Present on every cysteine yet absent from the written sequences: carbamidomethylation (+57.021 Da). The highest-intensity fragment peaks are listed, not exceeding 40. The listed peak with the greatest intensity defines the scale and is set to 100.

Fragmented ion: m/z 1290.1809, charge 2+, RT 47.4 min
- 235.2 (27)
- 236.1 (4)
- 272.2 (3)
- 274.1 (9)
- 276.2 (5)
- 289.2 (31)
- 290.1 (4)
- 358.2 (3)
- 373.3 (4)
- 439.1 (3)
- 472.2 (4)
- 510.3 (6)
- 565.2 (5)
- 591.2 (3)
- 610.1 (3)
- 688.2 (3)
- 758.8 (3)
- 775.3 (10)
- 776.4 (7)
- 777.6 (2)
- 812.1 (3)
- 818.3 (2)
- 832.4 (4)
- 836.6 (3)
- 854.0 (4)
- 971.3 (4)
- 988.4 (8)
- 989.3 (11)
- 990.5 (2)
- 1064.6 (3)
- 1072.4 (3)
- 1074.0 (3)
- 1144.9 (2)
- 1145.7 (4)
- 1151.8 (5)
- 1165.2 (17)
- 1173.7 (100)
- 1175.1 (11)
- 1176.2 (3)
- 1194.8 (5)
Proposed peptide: HPGFAVLNNIAVTQEGRPLFENR, strong
Elemental formula: C115H179N35O33 | Error: +2.6 ppm | Share of listed intensity explained: 33% | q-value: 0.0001 | Species: Bacillus subtilis | Stretches of unproven order: H1-P2, G3-F4, V6-N8, N9-E15, G16-R17, P18-L19, F20-E21, N22-R23
Matched peaks:
- 235.2 (27) = b2
- 236.1 (4) = unassigned
- 272.2 (3) = y2-NH3
- 274.1 (9) = b3-H2O
- 276.2 (5) = unassigned
- 289.2 (31) = y2
- 290.1 (4) = unassigned
- 358.2 (3) = unassigned
- 373.3 (4) = unassigned
- 439.1 (3) = b4
- 472.2 (4) = unassigned
- 510.3 (6) = b5
- 565.2 (5) = y4
- 591.2 (3) = b6-H2O
- 610.1 (3) = unassigned
- 688.2 (3) = unassigned
- 758.8 (3) = unassigned
- 775.3 (10) = y6
- 776.4 (7) = unassigned
- 777.6 (2) = unassigned
- 812.1 (3) = unassigned
- 818.3 (2) = b8-H2O
- 832.4 (4) = unassigned
- 836.6 (3) = b8
- 854.0 (4) = unassigned
- 971.3 (4) = unassigned
- 988.4 (8) = y8
- 989.3 (11) = unassigned
- 990.5 (2) = unassigned
- 1064.6 (3) = unassigned
- 1072.4 (3) = unassigned
- 1074.0 (3) = unassigned
- 1144.9 (2) = unassigned
- 1145.7 (4) = unassigned
- 1151.8 (5) = unassigned
- 1165.2 (17) = unassigned
- 1173.7 (100) = unassigned
- 1175.1 (11) = unassigned
- 1176.2 (3) = unassigned
- 1194.8 (5) = unassigned

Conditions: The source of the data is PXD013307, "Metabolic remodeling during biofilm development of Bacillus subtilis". The sample derives from Bacillus subtilis subsp. subtilis NCIB 3610 = ATCC 6051 = DSM 10. Sample details: strain: NCIB 3610; material: pellicle biofilm cells; time: 28 h. Digested with trypsin. Spectra were acquired by HCD fragmentation. The fragment scans are low resolution (about ±0.5 m/z).